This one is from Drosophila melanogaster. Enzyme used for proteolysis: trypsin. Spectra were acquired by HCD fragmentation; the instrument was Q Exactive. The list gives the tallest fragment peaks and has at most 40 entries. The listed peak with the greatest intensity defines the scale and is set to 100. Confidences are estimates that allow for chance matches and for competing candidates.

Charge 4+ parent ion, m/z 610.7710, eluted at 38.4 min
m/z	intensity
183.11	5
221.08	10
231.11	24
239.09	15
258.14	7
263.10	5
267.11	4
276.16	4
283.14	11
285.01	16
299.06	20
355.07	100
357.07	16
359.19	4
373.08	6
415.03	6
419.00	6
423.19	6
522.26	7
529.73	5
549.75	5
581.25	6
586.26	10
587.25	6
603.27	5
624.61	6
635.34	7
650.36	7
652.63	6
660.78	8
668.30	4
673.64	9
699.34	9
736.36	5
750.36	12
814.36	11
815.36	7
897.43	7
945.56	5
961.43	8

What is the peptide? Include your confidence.
[Gln->pyro-Glu]-QFYFDKEHYTHFDLYM[Oxidation]EK - very strong

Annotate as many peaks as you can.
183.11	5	unknown
221.08	10	unknown
231.11	24	a2
239.09	15	unknown
258.14	7	y2-H2O
263.10	5	unknown
267.11	4	unknown
276.16	4	y2
283.14	11	unknown
285.01	16	unknown
299.06	20	unknown
355.07	100	unknown
357.07	16	unknown
359.19	4	y3-CH4SO
373.08	6	unknown
415.03	6	unknown
419.00	6	unknown
423.19	6	y3
522.26	7	y4-CH4SO
529.73	5	unknown
549.75	5	y8²⁺
581.25	6	b13³⁺
586.26	10	y4
587.25	6	unknown
603.27	5	unknown
624.61	6	y14³⁺
635.34	7	y5-CH4SO
650.36	7	unknown
652.63	6	unknown
660.78	8	unknown
668.30	4	unknown
673.64	9	y15³⁺
699.34	9	y5
736.36	5	unknown
750.36	12	unknown
814.36	11	y6
815.36	7	unknown
897.43	7	y7-CH4SO
945.56	5	unknown
961.43	8	y7

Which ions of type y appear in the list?
y2, y3, y4, y5, y6, y7, y8, y14 and y15.